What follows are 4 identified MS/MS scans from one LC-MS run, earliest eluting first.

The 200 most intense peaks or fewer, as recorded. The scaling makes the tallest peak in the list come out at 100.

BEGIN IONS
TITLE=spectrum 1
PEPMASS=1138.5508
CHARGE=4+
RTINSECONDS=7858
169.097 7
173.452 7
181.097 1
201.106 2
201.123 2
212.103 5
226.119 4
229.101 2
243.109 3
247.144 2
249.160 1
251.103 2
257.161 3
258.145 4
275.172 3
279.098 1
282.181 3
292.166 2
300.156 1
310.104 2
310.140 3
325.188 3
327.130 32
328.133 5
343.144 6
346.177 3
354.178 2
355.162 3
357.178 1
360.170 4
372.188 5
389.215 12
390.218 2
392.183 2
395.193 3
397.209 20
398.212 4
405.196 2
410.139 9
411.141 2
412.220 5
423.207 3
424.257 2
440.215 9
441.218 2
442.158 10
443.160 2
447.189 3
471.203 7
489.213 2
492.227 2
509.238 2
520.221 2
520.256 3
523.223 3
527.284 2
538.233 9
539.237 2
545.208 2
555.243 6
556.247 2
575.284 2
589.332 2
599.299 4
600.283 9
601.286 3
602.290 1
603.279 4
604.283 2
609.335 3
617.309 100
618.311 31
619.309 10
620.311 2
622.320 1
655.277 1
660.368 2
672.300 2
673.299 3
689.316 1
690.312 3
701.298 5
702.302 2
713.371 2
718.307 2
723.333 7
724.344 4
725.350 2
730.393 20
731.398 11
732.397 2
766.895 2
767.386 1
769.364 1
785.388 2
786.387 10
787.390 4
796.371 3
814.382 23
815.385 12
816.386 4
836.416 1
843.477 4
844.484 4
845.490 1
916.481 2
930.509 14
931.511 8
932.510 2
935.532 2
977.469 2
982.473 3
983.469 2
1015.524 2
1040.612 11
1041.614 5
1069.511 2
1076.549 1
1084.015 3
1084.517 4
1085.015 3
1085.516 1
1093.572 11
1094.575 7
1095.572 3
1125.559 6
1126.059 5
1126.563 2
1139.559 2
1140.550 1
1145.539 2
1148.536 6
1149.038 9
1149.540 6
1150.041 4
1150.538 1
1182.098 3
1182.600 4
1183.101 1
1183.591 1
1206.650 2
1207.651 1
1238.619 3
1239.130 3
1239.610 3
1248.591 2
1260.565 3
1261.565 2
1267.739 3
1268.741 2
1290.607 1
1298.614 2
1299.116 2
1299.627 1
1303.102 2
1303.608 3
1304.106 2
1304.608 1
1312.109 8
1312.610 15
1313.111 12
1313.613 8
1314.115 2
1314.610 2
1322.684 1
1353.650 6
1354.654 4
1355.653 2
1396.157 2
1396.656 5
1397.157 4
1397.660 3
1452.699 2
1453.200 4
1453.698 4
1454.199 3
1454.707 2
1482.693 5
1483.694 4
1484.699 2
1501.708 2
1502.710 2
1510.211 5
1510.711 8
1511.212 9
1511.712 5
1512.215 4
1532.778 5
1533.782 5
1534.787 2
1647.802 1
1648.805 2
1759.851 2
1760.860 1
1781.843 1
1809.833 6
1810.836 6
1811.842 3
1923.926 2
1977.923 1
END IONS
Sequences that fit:
1. KYMDYLPAYDLEFFRVDEPTEPALDPNDLYSIIPMNQK 99%
Marked peaks:
ion	m/z
y5	617.309
int. DPN	327.130
y5 M+1	618.311
b6	814.382
y6	730.393
int. PALD	397.209
b21^2 M+1	1312.610
y8	930.509
y3	389.215
b21^2 M+2	1313.111
b6 M+1	815.385
y9	1093.572
y6 M+1	731.398
int. DPND	442.158
y5 M+2	619.309
a6	786.387
int. YMD	410.139
b25^2 M+2	1511.212
y5-NH3	600.283
b4	538.233
int. LDPN	440.215
b18^2 M+1	1149.038
b21^2	1312.109
y8 M+1	931.511
b21^2 M+3	1313.613
b25^2 M+1	1510.711
int. PA	169.097
int. PMNQ	471.203
y9 M+1	1094.575
int. PMN	343.144
b18^2	1148.536
b18^2 M+2	1149.540
y3-NH3	372.188
int. PN	212.103
b25^2 M+3	1511.712
b5	701.298
int. DPN M+1	328.133
b23^2 M+1	1396.656
b25^2	1510.211
y13 M+1	1533.782
y13	1532.778
a6 M+1	787.390
y7	843.477
y2-NH3	258.145
b17^2 M+1	1084.517
b24^2 M+2	1453.698
int. PALD M+1	398.212
b23^2 M+2	1397.157
int. PNDLY	603.279
b18^2 M+3	1150.041
b24^2 M+1	1453.200
y7 M+1	844.484
b6 M+2	816.386
y4	520.256
int. PAYD	447.189
y2	275.172
int. MDYL	523.223
b8	982.473
b23^2 M+3	1397.660
int. NQ	243.109
int. LPA	282.181
b17^2 M+2	1085.015
y5-NH3 M+1	601.286
b21-H2O^2 M+1	1303.608
b10	1260.565
y9 M+2	1095.572
b6-H2O	796.371
b17^2	1084.015
int. PNDLYS	690.312
b24^2 M+3	1454.199
b3	423.207
y2-H2O	257.161
a5	673.299
int. PM	229.101
b21-H2O^2 M+2	1304.106
int. DYL	392.183
y6 M+2	732.397
b8 M+1	983.469
b4 M+1	539.237
int. LDPN M+1	441.218
b24^2	1452.699
y8 M+2	932.510
b21-H2O^2	1303.102
y3 M+1	390.218
b23^2	1396.157
y13^2	766.895
b5 M+1	702.302
b10 M+1	1261.565
int. SI	201.123
y6-NH3	713.371
int. PM-CO	201.106
int. DPND M+1	443.160
y13 M+2	1534.787
b3-H2O	405.196
b4-H2O	520.221
int. YS	251.103
int. YMD M+1	411.141
b9	1145.539
y10	1206.650
y14 M+1	1648.805
b25-NH3^2	1501.708
int. PNDLY M+1	604.283
y5 M+3	620.311
b2	292.166
int. DY	279.098
y5-NH3 M+2	602.290
b17^2 M+3	1085.516
int. ALD	300.156
y14	1647.802
y10 M+1	1207.651
b21-H2O^2 M+3	1304.608
y9-NH3	1076.549
y7 M+2	845.490
int. PAYDLE	689.316

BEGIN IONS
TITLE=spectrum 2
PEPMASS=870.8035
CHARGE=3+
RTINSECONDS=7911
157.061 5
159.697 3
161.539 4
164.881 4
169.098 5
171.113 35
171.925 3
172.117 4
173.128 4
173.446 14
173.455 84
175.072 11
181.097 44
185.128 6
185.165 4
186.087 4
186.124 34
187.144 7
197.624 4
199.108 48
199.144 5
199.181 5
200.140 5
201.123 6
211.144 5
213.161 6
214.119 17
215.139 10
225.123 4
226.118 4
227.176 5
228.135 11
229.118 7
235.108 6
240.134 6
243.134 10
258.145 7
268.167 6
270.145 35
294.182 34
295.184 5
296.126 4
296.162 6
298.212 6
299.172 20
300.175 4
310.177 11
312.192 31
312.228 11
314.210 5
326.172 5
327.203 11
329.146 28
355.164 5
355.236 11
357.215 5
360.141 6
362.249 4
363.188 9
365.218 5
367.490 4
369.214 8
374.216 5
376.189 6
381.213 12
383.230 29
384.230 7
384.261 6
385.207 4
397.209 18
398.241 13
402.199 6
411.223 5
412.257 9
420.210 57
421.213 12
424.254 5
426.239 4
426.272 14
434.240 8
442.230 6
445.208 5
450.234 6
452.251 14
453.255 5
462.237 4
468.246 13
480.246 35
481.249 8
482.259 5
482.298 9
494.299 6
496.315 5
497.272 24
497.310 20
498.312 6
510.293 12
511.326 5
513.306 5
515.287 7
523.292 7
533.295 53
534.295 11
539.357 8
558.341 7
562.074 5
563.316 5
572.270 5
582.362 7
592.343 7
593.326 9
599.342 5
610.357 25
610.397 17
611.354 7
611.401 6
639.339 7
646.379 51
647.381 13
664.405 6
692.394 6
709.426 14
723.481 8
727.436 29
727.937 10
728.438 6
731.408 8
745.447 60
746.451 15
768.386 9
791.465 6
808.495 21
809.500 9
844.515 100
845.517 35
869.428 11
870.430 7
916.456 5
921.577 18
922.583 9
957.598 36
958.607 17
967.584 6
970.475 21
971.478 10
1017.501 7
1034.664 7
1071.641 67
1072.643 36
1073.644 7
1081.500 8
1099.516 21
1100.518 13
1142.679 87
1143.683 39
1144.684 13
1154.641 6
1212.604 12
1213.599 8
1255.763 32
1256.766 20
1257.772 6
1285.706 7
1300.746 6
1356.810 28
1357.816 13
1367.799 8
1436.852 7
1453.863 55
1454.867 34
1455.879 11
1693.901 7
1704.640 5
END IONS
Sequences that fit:
1. NVDLFSLKPASILIETTEELSYK 90%
Marked peaks:
ion	m/z
y3^2	199.108
a2	186.124
b3	329.146
y9	1099.516
y8	970.475
y3	397.209
b2	214.119
y9 M+1	1100.518
y10	1212.604
y4	510.293
y2	310.177
y8 M+1	971.478
y6	768.386
y9-H2O	1081.500
y10 M+1	1213.599
y5	639.339
y15	1693.901
b4	442.230
b5-NH3	572.270

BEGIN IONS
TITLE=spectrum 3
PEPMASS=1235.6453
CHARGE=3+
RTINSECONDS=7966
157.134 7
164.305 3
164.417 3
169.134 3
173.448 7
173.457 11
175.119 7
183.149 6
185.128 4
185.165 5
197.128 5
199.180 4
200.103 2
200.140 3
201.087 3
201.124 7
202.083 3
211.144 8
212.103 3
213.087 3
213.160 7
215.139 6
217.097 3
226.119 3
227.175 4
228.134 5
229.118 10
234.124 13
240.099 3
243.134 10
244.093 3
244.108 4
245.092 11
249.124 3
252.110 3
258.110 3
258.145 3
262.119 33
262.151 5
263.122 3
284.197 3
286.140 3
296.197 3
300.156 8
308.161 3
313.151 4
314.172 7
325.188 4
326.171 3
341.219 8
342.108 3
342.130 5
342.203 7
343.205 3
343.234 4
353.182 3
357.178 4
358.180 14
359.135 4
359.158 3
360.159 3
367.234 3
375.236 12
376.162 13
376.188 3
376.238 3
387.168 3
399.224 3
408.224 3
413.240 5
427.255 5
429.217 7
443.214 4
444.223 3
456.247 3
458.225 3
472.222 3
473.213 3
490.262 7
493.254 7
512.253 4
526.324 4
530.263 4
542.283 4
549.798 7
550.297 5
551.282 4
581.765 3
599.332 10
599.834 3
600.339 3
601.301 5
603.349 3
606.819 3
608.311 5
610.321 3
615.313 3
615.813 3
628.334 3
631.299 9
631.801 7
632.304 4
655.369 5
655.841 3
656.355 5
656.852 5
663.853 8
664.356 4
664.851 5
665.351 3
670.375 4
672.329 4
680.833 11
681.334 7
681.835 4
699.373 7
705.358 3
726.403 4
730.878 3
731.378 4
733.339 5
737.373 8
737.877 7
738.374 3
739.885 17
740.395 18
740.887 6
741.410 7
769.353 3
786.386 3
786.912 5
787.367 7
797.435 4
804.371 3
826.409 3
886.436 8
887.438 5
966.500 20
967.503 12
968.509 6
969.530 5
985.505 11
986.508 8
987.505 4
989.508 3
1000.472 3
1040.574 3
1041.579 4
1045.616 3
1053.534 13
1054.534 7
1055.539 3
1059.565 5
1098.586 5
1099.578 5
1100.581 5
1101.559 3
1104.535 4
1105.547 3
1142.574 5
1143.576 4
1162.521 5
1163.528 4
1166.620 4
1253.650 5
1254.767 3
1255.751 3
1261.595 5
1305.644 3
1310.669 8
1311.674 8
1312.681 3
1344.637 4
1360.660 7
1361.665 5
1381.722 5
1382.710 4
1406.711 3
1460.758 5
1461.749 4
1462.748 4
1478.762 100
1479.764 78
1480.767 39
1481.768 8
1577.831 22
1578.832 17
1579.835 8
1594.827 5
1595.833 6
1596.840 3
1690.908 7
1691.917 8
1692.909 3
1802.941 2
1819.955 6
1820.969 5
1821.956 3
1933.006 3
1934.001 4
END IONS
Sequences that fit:
1. NFNPLM[+15.9949]ATAADVVIVEALEIVPAGSLSPEHLDISR 99%
Marked peaks:
ion	m/z
y14	1478.762
y14 M+1	1479.764
y14 M+2	1480.767
b2	262.119
y15	1577.831
y8	966.500
y15 M+1	1578.832
y14^2	739.885
int. PLM[+15.9949]	358.180
b3	376.162
a2	234.124
y9	1053.534
y3	375.236
y8 M+1	967.503
b2-NH3	245.092
int. VE	229.118
int. LE	243.134
int. PL	211.144
y12 M+1	1311.674
y14 M+3	1481.768
y15 M+2	1579.835
int. VEA	300.156
y12	1310.669
y16 M+1	1691.917
int. IVE	342.203
y1	175.119
y16	1690.908
y4	490.262
int. AL-CO	157.134
int. PLM[+15.9949]A	429.217
int. DVV	314.172
int. SL	201.124
y9 M+1	1054.534
b13	1360.660
int. VI	213.160
int. PL-CO	183.149
y17	1819.955
y8 M+2	968.509
int. LE-CO	215.139
b6	733.339
b13 M+1	1361.665
b11	1162.521
int. PLM[+15.9949]ATA	601.301
y17 M+1	1820.969
int. VP	197.128
int. VI-CO	185.165
int. IVEA	413.240
int. DVVI	427.255
y11	1253.650
y14-H2O	1460.758
b12	1261.595
y2	262.151
int. AADV	357.178
int. AL	185.128
y14-H2O M+2	1462.748
y10	1166.620
b2-H2O	244.108
b3-NH3	359.135
y14-H2O M+1	1461.749
int. PAGS	313.151
int. NPL	325.188
int. EALE	443.214
int. PLM[+15.9949]AT	530.263
y14-H2O^2 M+1	731.378
b11 M+1	1163.528
int. VP-CO	169.134
y9 M+2	1055.539
b2 M+1	263.122
y5	603.349
int. NP	212.103
int. EA	201.087
y14-H2O^2	730.878
int. NPLM[+15.9949]	472.222
y16 M+2	1692.909
y12^2	655.841
int. PEHLDI	705.358
int. TAAD	359.158
y3 M+1	376.238
int. IVE M+1	343.205
y12 M+2	1312.681
int. AAD	258.110
b7	804.371
b4	473.213
int. GSL	258.145
int. PAG	226.119
int. ADV	286.140
y17-NH3	1802.941

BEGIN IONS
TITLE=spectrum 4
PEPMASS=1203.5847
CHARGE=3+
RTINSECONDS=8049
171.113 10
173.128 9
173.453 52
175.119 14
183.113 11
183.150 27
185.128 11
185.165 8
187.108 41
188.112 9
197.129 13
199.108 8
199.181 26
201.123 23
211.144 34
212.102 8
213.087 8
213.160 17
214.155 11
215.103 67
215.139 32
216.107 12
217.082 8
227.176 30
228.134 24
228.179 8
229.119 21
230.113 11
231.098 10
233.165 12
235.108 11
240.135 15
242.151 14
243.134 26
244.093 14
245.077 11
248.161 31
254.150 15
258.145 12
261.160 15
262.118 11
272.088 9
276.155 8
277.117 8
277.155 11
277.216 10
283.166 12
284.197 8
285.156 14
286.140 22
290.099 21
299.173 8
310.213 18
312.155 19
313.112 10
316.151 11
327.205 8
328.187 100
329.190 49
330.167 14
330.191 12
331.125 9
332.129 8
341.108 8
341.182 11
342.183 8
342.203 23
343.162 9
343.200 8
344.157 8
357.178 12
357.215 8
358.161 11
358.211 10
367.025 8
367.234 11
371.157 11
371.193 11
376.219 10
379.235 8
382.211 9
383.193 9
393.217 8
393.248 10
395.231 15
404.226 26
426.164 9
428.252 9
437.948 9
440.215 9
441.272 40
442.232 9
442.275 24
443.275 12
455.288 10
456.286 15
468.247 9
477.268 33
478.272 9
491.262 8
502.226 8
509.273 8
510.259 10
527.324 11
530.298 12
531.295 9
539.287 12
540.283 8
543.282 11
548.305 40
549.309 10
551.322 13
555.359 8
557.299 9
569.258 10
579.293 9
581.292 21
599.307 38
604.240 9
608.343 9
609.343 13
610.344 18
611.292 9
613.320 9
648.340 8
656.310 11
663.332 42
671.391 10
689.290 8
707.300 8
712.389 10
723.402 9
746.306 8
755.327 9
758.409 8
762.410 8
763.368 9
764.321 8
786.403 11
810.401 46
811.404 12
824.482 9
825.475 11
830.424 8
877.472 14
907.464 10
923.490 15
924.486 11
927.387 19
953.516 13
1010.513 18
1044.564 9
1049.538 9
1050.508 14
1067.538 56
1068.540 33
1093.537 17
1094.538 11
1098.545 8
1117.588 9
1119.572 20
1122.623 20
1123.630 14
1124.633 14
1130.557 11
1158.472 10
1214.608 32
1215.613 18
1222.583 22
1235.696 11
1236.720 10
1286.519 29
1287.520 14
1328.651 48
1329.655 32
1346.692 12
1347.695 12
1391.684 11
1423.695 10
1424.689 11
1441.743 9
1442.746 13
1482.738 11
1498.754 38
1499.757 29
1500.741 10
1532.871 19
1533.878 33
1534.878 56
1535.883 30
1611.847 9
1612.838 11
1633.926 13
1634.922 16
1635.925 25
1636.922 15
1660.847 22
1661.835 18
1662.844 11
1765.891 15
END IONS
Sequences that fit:
1. AASNESFGYTEEPLVSSDIIGINFGSLFDATQTK 90%
Marked peaks:
ion	m/z
y10	1067.538
y12	1328.651
y7	810.401
y6	663.332
y5	548.305
int. PLVSSD	599.307
y14	1498.754
y10 M+1	1068.540
y4	477.268
y11	1214.608
y12 M+1	1329.655
y2	248.161
b12	1286.519
y14 M+1	1499.757
int. DII	342.203
int. SSD	290.099
b9	927.387
y9	1010.513
int. PLV	310.213
y11 M+1	1215.613
y8	923.490
int. GSL-H2O	240.135
y10-NH3	1050.508
int. GIN	285.156
b12 M+1	1287.520
y13 M+1	1442.746
int. GSL	258.145
y7 M+1	811.404
y5-H2O	530.298
y12-NH3^2	656.310
b3	230.113
int. SDI	316.151
y8 M+1	924.486
y15 M+1	1612.838
y3	376.219
y5 M+1	549.309
y3-H2O	358.211
int. SNE-H2O	313.112
int. SNE	331.125
y15	1611.847
y13	1441.743
int. SSD-H2O	272.088
y4 M+1	478.272
b3-H2O	212.102
b8-H2O	746.306
int. IIG	284.197
b7-H2O	689.290
b7	707.300
b8	764.321
b4	344.157

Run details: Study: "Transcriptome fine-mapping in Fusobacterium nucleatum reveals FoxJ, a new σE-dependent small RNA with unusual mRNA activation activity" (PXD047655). Material from Fusobacterium nucleatum subsp. nucleatum ATCC 23726 was analysed. The study maps transcript 5' and 3' ends in Fusobacterium nucleatum and characterises FoxJ, a sigma E-dependent small RNA. Proteomics compared cells overexpressing FoxJ from a plasmid with empty-plasmid controls, by analysis of an excised SDS gel band and by label-free total proteome analysis. Experimental condition: strain: ATCC 23726; material: cells; genome: NZ_CP028109.1. Cleavage enzyme: trypsin. Peptides were fragmented with HCD and the spectra were recorded on Orbitrap Fusion.